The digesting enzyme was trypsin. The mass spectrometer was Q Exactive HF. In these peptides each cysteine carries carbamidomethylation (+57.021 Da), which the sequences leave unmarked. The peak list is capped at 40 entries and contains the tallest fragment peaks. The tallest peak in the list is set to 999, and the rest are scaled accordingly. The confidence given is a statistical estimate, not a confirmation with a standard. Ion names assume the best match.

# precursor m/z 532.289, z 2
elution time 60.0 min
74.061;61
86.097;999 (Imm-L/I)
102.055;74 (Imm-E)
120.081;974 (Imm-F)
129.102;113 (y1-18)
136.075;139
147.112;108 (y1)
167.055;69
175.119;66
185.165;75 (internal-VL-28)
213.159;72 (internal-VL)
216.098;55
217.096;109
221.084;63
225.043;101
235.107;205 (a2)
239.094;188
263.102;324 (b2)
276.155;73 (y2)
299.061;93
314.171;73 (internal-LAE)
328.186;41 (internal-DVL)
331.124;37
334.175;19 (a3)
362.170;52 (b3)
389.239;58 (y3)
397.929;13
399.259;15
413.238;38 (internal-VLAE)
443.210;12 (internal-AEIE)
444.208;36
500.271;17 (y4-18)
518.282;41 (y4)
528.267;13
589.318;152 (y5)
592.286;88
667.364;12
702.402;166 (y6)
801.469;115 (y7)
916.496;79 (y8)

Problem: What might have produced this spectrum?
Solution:
* FDVLAEIEK | 99%

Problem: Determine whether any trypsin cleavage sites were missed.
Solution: Count: 0.

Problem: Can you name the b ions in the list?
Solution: b2 and b3.

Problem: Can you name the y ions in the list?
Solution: y1, y2, y3, y4, y5, y6, y7 and y8.